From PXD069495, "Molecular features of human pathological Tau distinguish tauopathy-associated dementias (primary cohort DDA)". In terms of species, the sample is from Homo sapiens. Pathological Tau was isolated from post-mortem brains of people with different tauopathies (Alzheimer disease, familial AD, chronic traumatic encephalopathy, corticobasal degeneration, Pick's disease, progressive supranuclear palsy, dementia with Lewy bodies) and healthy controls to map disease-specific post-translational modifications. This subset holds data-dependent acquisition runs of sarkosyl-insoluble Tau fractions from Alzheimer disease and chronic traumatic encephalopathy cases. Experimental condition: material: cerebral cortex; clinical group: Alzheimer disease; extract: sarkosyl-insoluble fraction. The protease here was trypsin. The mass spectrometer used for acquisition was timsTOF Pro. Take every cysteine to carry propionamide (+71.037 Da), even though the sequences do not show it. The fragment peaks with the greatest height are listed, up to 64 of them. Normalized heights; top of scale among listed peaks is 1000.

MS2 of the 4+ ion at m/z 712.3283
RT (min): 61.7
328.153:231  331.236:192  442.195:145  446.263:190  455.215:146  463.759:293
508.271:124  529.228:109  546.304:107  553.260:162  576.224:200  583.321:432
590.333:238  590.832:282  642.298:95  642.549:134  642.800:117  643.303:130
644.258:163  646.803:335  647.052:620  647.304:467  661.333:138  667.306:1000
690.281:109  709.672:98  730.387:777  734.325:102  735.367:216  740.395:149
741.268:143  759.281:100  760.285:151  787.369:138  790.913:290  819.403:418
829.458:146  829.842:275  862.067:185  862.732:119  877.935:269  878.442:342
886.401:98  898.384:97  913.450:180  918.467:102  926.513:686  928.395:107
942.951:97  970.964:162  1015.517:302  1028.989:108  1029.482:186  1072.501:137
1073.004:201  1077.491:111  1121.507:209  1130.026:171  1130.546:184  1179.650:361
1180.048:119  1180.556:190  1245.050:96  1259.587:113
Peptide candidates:
1) FDPETNSDDACTYHPGVPVFHDALK | almost certain
Modifications: only the fixed ones
Molecular formula: C126H180N32O42S
Calculated monoisotopic mass: 2845.2654 Da
Share of listed intensity explained: 53%
Cleavages seen: 13 of 24
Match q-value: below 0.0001
Neutral mass: 2845.284 Da
Peak annotations:
y3 +ALK 331.24
y4 +D 446.26
y5 +H 583.32
y6 +F 730.39
y7 +V 829.46
y8 +P 926.51
y8(2+) 463.76
y11 +PGV 1179.65
y11(2+) 590.33
y13(2+) +YH 740.40
y14(2+) +T 790.91
y15(2+) +C 877.94
y16(2+) +A 913.45
y17(2+) +D 970.96
y23(3+) 862.07
y23(4+) 646.80
int PET 328.15
int PETN 442.20
int PETNS 529.23
int CTYH 576.22
int PETNSD 644.26
y11(2+)+i 590.83
y23(4+)+i 647.05
y23(4+)+2i 647.30
y15(2+)+i 878.44